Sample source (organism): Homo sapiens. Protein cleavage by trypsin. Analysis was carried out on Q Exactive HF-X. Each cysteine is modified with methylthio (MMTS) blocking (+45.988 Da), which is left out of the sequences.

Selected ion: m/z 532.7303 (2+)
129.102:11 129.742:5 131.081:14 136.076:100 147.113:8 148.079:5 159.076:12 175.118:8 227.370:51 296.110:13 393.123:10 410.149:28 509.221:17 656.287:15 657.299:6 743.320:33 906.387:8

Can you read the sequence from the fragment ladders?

At charge 2+, a precursor m/z of 532.7303 gives a neutral mass of 1063.446 Da.

y-ion series, C-terminus onward, starting at 19.018 (water plus a proton):
y1 147.113: +128.095 = K
y2 296.110: +148.997 = C(+45.99)
y3 410.149: +114.039 = N
y4 509.221: +99.072 = V
y5 656.287: +147.066 = F
y6 743.320: +87.033 = S
y7 906.387: +163.067 = Y
The whole peptide (MH+) lies 158.07 above the last y ion, matching a gap that may be A + S, or G + T (this step gives no order)

The steps fix [gap 158.07]YSFVNCK, where a mass stands for residues that they leave open.

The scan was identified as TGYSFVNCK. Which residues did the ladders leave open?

TG weighs 158.069, for the gap of 158.07.
Peptide mass: 1063.447 Da (calculated).

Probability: 0.99
Fragment annotation: imm Y (136.076), y6 (743.320), y3 (410.149), y4 (509.221), y5 (656.287), a2 (131.081), y2 (296.110), b2 (159.076), y1-18 (129.102), y3-17 (393.123), y1 (147.113), y7 (906.387)